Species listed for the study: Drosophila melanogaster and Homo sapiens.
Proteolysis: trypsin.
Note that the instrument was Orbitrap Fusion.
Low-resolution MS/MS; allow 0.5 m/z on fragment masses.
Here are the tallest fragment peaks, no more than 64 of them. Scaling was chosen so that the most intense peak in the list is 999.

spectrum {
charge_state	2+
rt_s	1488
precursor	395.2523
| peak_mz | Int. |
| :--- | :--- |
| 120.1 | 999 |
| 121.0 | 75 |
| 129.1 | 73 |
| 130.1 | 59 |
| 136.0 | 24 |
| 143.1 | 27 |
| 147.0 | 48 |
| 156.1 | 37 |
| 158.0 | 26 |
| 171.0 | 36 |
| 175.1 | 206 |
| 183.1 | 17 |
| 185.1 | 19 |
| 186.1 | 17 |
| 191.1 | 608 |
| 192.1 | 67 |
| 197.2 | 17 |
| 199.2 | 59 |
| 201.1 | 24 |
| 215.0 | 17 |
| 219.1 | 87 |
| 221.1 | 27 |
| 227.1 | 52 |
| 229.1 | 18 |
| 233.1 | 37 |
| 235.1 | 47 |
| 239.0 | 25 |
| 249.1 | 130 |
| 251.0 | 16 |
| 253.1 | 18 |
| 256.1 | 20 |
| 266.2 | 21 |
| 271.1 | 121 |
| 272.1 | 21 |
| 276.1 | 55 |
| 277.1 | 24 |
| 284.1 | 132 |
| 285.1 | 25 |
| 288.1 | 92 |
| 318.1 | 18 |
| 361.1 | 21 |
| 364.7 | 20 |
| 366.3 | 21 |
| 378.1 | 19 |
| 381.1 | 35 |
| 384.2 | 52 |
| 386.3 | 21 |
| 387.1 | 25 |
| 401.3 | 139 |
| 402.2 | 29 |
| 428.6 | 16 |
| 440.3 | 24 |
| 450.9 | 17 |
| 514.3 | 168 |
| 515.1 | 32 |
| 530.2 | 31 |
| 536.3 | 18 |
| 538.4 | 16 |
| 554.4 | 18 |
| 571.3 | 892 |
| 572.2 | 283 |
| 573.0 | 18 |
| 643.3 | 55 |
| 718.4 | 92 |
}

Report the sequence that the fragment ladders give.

Precursor record: m/z 395.2523 | charge 2+ | neutral mass 788.490 Da.

y series | from C-terminus | start H2O + H+ (19.018):
y1 175.1: +156.1 = R
y2 288.1: +113.0 = L/I
y3 401.3: +113.2 = L/I
y4 514.3: +113.0 = L/I
y5 571.3: +57.0 = G
y6 718.4: +147.1 = F
The whole peptide (MH+) lies 71.1 above the last y ion, matching A

The b series goes from the N-terminus, and its starting value is a proton (1.007):
b2 219.1: +218.1 = possibly A + F, or A + M(+15.99), or M + S
b3 276.1: +57.0 = G

Answer: the peptide is AFGLLLR, with calculated mass 788.491 Da. The masses do not tell L from I, so that choice is not read from the ladders.

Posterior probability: 0.99
Ion assignments:
| m/z | ion |
|---|---|
| 120.1 | imm F |
| 158.0 | y1-NH3 |
| 175.1 | y1 |
| 191.1 | a2 |
| 201.1 | b2-H2O |
| 219.1 | b2 |
| 271.1 | y2-NH3 |
| 276.1 | b3 |
| 288.1 | y2 |
| 361.1 | a4 |
| 384.2 | y3-NH3 |
| 401.3 | y3 |
| 402.2 | y3 M+1 |
| 514.3 | y4 |
| 515.1 | y4 M+1 |
| 571.3 | y5 |
| 572.2 | y5 M+1 |
| 718.4 | y6 |